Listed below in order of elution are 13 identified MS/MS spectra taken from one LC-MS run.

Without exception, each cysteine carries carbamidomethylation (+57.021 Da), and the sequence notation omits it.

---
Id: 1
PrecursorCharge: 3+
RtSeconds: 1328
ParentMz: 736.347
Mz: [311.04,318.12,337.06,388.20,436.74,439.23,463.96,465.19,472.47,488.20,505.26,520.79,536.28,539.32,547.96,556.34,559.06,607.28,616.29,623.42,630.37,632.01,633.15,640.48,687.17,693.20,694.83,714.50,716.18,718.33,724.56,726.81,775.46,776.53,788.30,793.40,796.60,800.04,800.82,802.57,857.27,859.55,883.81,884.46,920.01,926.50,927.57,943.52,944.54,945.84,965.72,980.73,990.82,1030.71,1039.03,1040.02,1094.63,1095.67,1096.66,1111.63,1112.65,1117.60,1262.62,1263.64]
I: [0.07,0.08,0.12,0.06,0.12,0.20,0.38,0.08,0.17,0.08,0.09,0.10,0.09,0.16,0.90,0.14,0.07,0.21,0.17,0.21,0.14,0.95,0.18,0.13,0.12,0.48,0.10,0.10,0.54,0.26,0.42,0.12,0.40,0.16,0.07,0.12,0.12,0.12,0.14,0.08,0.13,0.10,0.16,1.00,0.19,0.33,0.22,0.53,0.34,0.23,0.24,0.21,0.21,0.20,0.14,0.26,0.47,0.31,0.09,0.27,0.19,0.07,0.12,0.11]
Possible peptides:
1. CSSCKRPITGGSGGGEGAGLGGGK (fairly confident, 90%)
Elemental formula: C86H147N31O33S2; Share of listed intensity explained: 11%
Assigned peaks: {"318.12": "y(4)", "488.20": "y(6)", "616.29": "y(8)", "802.57": "y(10)", "859.55": "y(11)", "1117.60": "y(15)", "793.40": "y(19)^2+", "857.27": "y(20)^2+", "980.73": "y(22)^2+", "623.42": "b(5)", "796.60": "b(16)^2+", "945.84": "b(20)^2+"}

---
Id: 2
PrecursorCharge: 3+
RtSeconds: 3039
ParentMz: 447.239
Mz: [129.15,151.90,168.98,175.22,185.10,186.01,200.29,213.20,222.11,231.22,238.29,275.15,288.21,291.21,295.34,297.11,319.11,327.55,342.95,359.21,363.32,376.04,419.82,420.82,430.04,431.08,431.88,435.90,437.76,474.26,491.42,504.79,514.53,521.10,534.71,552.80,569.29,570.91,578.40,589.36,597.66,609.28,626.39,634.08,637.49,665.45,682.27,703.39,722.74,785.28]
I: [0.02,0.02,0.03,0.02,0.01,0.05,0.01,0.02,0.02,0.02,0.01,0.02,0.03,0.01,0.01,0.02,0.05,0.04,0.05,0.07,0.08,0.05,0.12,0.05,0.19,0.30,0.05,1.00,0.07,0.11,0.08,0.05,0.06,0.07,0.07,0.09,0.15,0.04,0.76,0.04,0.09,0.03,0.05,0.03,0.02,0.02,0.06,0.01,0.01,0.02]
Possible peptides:
1. AKFLENYDAIR (fairly confident, 90%)
Elemental formula: C61H94N16O18; Share of listed intensity explained: 10%
Assigned peaks: {"175.22": "y(1)", "288.21": "y(2)", "359.21": "y(3)", "474.26": "y(4)", "637.49": "y(5)", "570.91": "y(9)^2+", "589.36": "b(5)", "703.39": "b(6)", "491.42": "b(8)^2+"}

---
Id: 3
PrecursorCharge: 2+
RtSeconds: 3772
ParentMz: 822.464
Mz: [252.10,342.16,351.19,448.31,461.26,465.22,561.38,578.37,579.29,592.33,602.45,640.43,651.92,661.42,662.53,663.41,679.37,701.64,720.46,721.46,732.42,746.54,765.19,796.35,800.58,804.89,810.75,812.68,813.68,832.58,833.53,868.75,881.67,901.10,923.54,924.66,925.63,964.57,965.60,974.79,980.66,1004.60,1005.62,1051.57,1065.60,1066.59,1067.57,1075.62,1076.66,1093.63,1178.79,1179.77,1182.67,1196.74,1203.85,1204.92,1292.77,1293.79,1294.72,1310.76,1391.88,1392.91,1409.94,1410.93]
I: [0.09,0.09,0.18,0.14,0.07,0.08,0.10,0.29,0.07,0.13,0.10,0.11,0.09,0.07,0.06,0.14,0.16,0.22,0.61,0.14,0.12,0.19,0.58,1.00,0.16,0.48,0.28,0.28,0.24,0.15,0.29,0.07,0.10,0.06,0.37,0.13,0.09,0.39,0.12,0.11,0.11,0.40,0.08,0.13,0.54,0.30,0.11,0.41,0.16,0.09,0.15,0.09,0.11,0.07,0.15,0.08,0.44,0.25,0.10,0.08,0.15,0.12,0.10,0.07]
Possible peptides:
1. IEVVKAGDLGVDLTSK (confident, 99%)
Elemental formula: C72H126N18O25; Share of listed intensity explained: 33%
Assigned peaks: {"448.31": "y(4)", "832.58": "y(8)", "1004.60": "y(10)", "1075.62": "y(11)", "1203.85": "y(12)", "602.45": "y(12)^2+", "651.92": "y(13)^2+", "701.64": "y(14)^2+", "342.16": "b(3)", "640.43": "b(6)", "812.68": "b(8)", "1196.74": "b(12)", "465.22": "y(9)-18^2+", "679.37": "b(7)-18", "964.57": "b(10)-18", "1178.79": "b(12)-18", "1292.77": "b(13)-17", "1005.62": "y(10) iso1", "1076.66": "y(11) iso1", "1179.77": "b(12)-18 iso1", "1204.92": "y(12) iso1", "1293.79": "b(13)-17 iso1"}

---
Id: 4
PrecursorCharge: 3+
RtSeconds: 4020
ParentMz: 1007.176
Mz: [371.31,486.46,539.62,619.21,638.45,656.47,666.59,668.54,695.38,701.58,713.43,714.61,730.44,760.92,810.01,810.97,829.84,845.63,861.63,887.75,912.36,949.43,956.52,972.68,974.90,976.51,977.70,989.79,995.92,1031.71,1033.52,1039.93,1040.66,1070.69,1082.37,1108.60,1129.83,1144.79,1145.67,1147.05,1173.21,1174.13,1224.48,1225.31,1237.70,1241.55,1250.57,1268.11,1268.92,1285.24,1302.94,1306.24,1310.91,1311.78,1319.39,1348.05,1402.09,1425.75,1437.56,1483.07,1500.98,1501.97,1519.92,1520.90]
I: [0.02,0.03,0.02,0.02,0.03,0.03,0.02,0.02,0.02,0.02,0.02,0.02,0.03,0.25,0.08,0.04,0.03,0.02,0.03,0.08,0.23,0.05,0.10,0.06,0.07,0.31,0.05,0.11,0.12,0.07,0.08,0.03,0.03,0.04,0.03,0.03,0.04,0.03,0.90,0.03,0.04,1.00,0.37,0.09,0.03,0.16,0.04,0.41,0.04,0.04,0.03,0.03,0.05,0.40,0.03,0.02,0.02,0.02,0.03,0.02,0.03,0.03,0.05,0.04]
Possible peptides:
1. VADLSSTGPIQGAGFVPSVGTEENKTCVAK (fairly confident, 90%)
Elemental formula: C129H211N35O46S; Share of listed intensity explained: 18%
Assigned peaks: {"949.43": "y(8)", "1519.92": "y(14)", "810.01": "y(15)^2+", "1039.93": "y(20)^2+", "1224.48": "y(24)^2+", "1268.11": "y(25)^2+", "713.43": "b(8)-18", "1108.60": "b(12)-18", "1237.70": "b(14)-17", "1520.90": "y(14) iso1"}

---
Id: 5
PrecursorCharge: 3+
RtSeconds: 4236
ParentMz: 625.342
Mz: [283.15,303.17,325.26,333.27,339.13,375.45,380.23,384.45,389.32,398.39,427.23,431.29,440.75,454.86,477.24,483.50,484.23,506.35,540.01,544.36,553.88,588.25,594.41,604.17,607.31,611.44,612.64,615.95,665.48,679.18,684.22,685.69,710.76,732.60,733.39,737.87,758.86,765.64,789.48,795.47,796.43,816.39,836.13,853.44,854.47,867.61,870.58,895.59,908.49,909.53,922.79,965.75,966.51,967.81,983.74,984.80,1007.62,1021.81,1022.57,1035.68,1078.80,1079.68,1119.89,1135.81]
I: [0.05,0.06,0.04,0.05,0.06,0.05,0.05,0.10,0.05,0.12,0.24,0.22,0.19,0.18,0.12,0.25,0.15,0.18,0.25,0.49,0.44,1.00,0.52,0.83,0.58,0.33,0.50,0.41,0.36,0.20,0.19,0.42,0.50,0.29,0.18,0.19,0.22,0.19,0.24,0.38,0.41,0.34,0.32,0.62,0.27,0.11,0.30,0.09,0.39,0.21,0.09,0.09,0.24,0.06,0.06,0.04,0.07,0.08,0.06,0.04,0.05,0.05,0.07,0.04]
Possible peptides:
1. FGRYSALIIGMAYGAKR (confident, 99%)
Elemental formula: C86H136N24O21S; Share of listed intensity explained: 35%
Assigned peaks: {"303.17": "y(2)", "431.29": "y(4)", "594.41": "y(5)", "665.48": "y(6)", "796.43": "y(7)", "853.44": "y(8)", "427.23": "y(8)^2+", "966.51": "y(9)", "484.23": "y(9)^2+", "1079.68": "y(10)", "611.44": "b(5)", "795.47": "b(7)", "908.49": "b(8)", "454.86": "b(8)^2+", "1078.80": "b(10)", "540.01": "b(10)^2+", "506.35": "b(4)-18", "398.39": "b(7)^2+ or y(11)^3+", "854.47": "y(8) iso1", "909.53": "b(8) iso1"}

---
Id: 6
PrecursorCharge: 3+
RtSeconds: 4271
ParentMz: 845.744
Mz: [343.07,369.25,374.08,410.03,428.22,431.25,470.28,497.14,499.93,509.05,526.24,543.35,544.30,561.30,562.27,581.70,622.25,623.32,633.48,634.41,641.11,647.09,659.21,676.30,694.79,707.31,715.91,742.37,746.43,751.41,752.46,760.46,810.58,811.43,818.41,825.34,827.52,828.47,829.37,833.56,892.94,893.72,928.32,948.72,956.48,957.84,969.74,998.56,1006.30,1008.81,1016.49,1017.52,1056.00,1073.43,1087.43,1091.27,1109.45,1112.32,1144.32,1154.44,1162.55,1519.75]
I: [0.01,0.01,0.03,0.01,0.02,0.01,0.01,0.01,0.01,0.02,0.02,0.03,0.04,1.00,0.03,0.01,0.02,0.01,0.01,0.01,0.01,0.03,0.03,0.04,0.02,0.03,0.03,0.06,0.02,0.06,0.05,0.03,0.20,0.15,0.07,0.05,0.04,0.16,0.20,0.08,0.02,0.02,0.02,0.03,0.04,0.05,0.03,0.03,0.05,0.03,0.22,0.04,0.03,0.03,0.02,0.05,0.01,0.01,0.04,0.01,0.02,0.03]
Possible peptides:
1. ITDRLFSYTYSTAPTPVMDNSR (fairly confident, 90%)
Elemental formula: C111H171N29O37S; Share of listed intensity explained: 21%
Assigned peaks: {"622.25": "y(5)", "818.41": "y(7)", "1016.49": "y(9)", "1087.43": "y(10)", "544.30": "y(10)^2+", "746.43": "b(6)", "833.56": "b(7)", "1519.75": "b(13)", "760.46": "b(13)^2+", "957.84": "b(17)^2+", "998.56": "y(9)-18", "715.91": "b(12)-18^2+", "751.41": "b(13)-18^2+", "1017.52": "y(9) iso1"}

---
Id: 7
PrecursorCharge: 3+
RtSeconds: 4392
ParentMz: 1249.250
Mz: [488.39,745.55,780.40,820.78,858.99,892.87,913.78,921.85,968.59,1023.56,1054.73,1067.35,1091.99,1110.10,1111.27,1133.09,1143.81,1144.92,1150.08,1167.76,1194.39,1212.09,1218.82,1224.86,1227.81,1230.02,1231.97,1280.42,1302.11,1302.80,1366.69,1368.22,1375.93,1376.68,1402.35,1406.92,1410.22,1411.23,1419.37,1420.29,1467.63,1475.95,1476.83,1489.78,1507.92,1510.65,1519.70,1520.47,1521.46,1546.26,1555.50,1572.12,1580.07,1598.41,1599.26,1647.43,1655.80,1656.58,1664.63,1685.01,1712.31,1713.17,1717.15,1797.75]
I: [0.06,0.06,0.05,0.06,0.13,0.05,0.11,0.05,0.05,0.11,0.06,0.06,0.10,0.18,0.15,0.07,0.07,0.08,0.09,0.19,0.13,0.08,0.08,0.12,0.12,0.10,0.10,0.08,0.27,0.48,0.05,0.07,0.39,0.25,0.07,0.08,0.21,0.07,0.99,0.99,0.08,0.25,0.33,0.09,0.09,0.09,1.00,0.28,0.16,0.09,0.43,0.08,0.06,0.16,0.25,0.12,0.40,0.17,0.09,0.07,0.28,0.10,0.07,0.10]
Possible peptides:
1. YCINSASLSFTPADSSEAEGSGIKESGSPAAADRAEL (fairly confident, 90%)
Elemental formula: C156H245N43O62S; Share of listed intensity explained: 35%
Assigned peaks: {"488.39": "y(4)", "745.55": "y(7)", "1110.10": "y(23)^2+", "1167.76": "y(24)^2+", "1375.93": "y(28)^2+", "1419.37": "y(29)^2+", "1475.95": "y(30)^2+", "1519.70": "y(31)^2+", "1598.41": "y(33)^2+", "1712.31": "y(35)^2+", "1572.12": "b(32)^2+", "1366.69": "y(28)-18^2+", "1410.22": "y(29)-18^2+", "968.59": "a(9)"}

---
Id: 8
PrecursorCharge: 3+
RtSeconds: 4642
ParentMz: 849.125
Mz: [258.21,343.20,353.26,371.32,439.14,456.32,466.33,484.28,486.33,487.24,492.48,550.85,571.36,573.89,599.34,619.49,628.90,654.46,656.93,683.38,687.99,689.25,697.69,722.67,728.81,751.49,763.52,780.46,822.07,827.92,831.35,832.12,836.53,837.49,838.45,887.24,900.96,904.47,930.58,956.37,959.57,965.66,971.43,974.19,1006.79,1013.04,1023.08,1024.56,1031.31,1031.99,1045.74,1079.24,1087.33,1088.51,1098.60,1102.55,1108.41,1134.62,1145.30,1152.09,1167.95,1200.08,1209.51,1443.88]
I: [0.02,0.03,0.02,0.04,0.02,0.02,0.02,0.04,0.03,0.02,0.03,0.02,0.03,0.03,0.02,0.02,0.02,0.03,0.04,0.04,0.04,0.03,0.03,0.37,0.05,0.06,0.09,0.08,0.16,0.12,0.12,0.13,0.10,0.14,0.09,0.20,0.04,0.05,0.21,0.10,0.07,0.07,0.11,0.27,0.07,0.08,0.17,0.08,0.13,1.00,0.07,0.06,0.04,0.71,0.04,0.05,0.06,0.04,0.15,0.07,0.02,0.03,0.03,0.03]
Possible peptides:
1. GSLLIDSSTIDPSVSKELAKEVEK (fairly confident, 90%)
Elemental formula: C110H189N27O41; Share of listed intensity explained: 55%
Assigned peaks: {"1443.88": "y(13)", "722.67": "y(13)^2+", "836.53": "y(15)^2+", "887.24": "y(16)^2+", "930.58": "y(17)^2+", "974.19": "y(18)^2+", "1031.99": "y(19)^2+", "1088.51": "y(20)^2+", "763.52": "y(21)^3+", "371.32": "b(4)", "484.28": "b(5)", "599.34": "b(6)", "1102.55": "b(11)", "1200.08": "b(23)^2+", "486.33": "y(4)-18", "353.26": "b(4)-18", "466.33": "b(5)-18", "456.32": "a(5)", "959.57": "a(10)", "827.92": "y(15)-17^2+ or y(15)-18^2+"}

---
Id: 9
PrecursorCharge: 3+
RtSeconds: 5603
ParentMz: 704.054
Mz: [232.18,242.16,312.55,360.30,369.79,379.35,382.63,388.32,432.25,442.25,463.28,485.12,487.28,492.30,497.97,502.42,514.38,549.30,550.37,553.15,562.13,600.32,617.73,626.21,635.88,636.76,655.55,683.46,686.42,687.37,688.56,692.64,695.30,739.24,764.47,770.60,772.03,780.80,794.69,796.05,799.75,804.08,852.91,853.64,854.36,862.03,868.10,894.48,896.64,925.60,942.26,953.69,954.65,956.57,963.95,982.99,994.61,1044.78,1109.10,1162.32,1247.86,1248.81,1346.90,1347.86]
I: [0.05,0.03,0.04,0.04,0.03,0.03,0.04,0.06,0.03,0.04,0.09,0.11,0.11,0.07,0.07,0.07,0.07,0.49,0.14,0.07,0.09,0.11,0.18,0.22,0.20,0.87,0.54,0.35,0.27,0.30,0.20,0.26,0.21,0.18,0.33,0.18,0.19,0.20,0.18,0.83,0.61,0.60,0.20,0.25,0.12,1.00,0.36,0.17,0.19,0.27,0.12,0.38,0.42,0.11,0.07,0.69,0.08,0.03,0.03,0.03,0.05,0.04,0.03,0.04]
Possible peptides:
1. FGGGSVELLKQMVSKGFLGR (confident, 99%)
Elemental formula: C95H156N26O26S; Share of listed intensity explained: 22%
Assigned peaks: {"232.18": "y(2)", "492.30": "y(4)", "549.30": "y(5)", "764.47": "y(7)", "382.63": "y(7)^2+", "432.25": "y(8)^2+", "994.61": "y(9)", "497.97": "y(9)^2+", "562.13": "y(10)^2+", "626.21": "y(11)^2+", "739.24": "y(13)^2+", "852.91": "y(15)^2+", "896.64": "y(16)^2+", "953.69": "y(18)^2+", "1247.86": "b(12)", "794.69": "y(14)-18^2+", "487.28": "b(6)-18 or y(13)-18^3+", "550.37": "y(5) iso1", "1248.81": "b(12) iso1"}

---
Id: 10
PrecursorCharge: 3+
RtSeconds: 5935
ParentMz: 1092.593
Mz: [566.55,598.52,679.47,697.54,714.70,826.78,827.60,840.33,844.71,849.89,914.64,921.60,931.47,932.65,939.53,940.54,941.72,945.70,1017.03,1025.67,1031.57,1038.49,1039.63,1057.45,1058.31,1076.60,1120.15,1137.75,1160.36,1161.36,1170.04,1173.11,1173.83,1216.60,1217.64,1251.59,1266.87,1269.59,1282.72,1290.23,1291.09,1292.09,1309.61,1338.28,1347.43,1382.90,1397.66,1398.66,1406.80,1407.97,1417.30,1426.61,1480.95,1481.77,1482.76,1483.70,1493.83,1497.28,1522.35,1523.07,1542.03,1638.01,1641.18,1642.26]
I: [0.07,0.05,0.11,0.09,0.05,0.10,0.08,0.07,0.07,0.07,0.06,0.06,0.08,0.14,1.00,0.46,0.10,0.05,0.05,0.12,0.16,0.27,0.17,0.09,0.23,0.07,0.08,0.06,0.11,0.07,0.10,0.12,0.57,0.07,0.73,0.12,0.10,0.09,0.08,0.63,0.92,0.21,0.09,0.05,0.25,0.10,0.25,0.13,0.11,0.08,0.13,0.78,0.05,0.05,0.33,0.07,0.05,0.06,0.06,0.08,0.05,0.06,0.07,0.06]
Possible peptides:
1. ALQLGTLFSPAEALKVGVVDEVVPEDQVHSK (fairly confident, 90%)
Elemental formula: C147H239N37O47; Share of listed intensity explained: 48%
Assigned peaks: {"598.52": "y(5)", "939.53": "y(8)", "1038.49": "y(9)", "1137.75": "y(10)", "1266.87": "y(11)", "1480.95": "y(13)", "932.65": "y(17)^2+", "1173.11": "y(22)^2+", "1216.60": "y(23)^2+", "1290.23": "y(24)^2+", "1397.66": "y(26)^2+", "1482.76": "y(28)^2+", "1031.57": "y(29)^3+", "697.54": "b(7)", "844.71": "b(8)", "931.47": "b(9)", "1217.64": "b(24)^2+", "921.60": "y(8)-18", "679.47": "b(7)-18", "914.64": "b(9)-17", "1160.36": "b(23)-18^2+", "940.54": "y(8) iso1", "1039.63": "y(9) iso1", "1481.77": "y(13) iso1"}

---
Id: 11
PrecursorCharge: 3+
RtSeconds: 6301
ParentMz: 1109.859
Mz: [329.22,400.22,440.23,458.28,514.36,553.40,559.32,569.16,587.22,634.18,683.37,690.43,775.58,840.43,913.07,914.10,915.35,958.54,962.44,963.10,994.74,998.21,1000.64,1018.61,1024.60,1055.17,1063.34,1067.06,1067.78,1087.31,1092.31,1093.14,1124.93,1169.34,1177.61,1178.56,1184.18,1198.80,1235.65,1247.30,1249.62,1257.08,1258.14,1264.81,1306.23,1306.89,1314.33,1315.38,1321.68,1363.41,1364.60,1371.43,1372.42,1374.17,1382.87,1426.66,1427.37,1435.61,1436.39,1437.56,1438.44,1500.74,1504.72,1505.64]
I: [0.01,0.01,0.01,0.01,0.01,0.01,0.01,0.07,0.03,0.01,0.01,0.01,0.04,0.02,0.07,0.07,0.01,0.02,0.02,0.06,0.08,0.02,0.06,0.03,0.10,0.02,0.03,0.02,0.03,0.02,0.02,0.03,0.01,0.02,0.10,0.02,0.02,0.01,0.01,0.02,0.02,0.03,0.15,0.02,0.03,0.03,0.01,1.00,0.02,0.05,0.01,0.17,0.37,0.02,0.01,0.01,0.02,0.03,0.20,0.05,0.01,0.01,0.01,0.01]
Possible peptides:
1. EEAQEIDCNDEAVFQAVDFSLKQFNPGVK (fairly confident, 90%)
Elemental formula: C145H219N37O51S; Share of listed intensity explained: 13%
Assigned peaks: {"775.58": "y(14)^2+", "913.07": "y(16)^2+", "998.21": "y(18)^2+", "1257.08": "y(22)^2+", "1371.43": "y(24)^2+", "1435.61": "y(25)^2+", "587.22": "b(5)", "569.16": "b(5)-18"}

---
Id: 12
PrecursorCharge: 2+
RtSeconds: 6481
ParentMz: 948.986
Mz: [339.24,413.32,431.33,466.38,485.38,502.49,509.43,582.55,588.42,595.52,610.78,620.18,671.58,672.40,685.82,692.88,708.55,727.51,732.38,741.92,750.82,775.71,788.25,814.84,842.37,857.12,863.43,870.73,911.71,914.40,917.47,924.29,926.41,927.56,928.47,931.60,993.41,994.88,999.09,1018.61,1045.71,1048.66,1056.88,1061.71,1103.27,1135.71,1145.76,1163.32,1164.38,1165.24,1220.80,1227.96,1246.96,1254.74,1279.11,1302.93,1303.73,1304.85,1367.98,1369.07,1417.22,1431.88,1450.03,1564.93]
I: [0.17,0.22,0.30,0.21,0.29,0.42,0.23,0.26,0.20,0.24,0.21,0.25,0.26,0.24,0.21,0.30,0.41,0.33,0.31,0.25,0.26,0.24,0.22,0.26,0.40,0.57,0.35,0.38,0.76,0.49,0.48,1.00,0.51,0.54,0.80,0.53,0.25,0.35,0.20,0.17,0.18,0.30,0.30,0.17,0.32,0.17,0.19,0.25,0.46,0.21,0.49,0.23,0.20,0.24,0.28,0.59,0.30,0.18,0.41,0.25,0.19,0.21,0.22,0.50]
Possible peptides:
1. SVDEVFGEVVKIFDKEG (confident, 99%)
Elemental formula: C86H133N19O29; Share of listed intensity explained: 27%
Assigned peaks: {"595.52": "y(5)", "708.55": "y(6)", "582.55": "y(10)^2+", "1220.80": "y(11)", "1367.98": "y(12)", "431.33": "b(4)", "863.43": "b(8)", "1061.71": "b(10)", "1302.93": "b(12)", "1450.03": "b(13)", "1564.93": "b(14)", "911.71": "b(16)^2+", "1145.76": "y(10)-18", "413.32": "b(4)-18", "1431.88": "b(13)-18", "1369.07": "y(12) iso1"}

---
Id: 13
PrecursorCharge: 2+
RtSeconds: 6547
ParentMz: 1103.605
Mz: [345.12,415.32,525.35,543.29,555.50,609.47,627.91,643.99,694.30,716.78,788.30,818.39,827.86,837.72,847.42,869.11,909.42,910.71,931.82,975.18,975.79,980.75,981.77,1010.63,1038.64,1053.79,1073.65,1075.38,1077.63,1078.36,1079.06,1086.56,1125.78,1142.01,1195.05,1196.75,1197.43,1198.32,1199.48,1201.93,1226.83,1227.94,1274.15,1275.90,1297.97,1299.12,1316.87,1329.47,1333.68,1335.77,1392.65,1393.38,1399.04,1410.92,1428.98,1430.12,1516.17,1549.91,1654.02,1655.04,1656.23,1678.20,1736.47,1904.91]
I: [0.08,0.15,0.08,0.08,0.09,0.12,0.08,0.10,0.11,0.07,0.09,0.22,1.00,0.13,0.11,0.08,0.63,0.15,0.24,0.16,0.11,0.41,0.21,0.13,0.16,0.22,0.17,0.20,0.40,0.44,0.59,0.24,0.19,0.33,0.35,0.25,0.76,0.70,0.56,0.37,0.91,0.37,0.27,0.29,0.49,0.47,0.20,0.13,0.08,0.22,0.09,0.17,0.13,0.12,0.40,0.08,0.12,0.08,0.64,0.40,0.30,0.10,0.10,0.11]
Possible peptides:
1. IIYYPQMAPVVITLVSDGAR (fairly confident, 90%)
Elemental formula: C102H164N24O28S; Share of listed intensity explained: 44%
Assigned peaks: {"818.39": "y(8)", "931.82": "y(9)", "1226.83": "y(12)", "1297.97": "y(13)", "1428.98": "y(14)", "1654.02": "y(16)", "827.86": "y(16)^2+", "980.75": "b(8)", "1077.63": "b(9)", "1275.90": "b(11)", "1410.92": "y(14)-18", "525.35": "a(4)", "909.42": "y(17)^2+ or b(7)", "981.77": "b(8) iso1", "1227.94": "y(12) iso1", "1299.12": "y(13) iso1", "1430.12": "y(14) iso1", "1655.04": "y(16) iso1"}

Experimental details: enzyme=trypsin. Low-resolution MS/MS; allow 0.5 m/z on fragment masses.